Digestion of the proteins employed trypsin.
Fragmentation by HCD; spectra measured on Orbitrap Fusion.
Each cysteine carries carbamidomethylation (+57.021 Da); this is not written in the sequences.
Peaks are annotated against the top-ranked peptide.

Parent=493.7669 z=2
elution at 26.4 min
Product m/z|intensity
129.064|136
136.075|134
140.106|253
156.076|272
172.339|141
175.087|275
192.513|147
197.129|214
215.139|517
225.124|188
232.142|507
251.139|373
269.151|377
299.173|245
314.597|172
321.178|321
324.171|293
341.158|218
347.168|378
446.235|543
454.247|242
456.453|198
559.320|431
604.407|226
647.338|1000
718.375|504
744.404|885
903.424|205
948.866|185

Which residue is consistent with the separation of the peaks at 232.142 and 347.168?
Spacing 115.026 -> aspartate (D), residue mass 115.027.

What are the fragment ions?
  215.139 a2
  225.124 b2-H2O
  232.142 y2
  299.173 int(LGQ)
  347.168 y3
  446.235 y4
  559.320 y5
  744.404 y7

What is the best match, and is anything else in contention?
#1 ELGQLVDGR, probability 0.99

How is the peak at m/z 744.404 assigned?
mz=744.404; ion=y7; description=the last 7 residues (GQLVDGR), charge 1+

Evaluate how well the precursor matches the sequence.
Compared with the calculated m/z (493.7669), the error amounts to 0.0 ppm.